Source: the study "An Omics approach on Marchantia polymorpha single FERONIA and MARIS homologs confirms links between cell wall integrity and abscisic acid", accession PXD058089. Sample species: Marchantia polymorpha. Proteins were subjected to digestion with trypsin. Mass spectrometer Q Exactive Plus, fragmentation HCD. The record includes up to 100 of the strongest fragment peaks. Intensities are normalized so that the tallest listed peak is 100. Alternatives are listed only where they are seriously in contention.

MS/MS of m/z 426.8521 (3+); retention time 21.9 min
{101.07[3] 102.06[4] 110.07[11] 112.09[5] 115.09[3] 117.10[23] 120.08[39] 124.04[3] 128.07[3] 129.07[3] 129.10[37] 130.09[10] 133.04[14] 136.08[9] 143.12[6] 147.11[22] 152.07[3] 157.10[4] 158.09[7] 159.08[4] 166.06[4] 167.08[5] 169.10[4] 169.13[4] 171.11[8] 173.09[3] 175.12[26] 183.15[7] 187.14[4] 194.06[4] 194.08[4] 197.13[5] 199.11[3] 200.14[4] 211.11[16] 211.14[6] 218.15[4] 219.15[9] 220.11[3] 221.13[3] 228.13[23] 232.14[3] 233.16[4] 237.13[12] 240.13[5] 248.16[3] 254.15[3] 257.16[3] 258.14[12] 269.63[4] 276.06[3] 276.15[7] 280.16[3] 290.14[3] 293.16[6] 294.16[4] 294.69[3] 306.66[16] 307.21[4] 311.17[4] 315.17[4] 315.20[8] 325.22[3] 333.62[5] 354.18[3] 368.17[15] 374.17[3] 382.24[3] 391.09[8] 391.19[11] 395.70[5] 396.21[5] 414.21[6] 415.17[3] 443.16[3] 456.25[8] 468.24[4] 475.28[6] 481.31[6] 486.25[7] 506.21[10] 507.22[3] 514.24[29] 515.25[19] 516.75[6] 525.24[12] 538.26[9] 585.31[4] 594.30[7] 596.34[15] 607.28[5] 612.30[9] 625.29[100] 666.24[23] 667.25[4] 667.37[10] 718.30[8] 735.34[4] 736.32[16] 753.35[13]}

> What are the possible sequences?
- VHGYGVC[+57.0215]DDEK: confident, 99%

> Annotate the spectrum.
E immonium 102.06; H immonium 110.07; y1-H2O+ 129.10; y1-NH3+ 130.09; C(cam) immonium 133.04; Y immonium 136.08; y1+ 147.11; b4-H2O++ 220.11; b2+ 237.13; y2-H2O+ 258.14; y2+ 276.15; b3+ 294.16; y5++ 333.62; a5+ 486.25; y4+ 506.21; b5+ 514.24; y5+ 666.24
Probably mixed in: VQSFTDR [z=2] - y1+ 175.12; b2+ 228.13; y2+ 290.14; b3+ 315.17; y4+ 538.26; y5+ 625.29; y6+ 753.35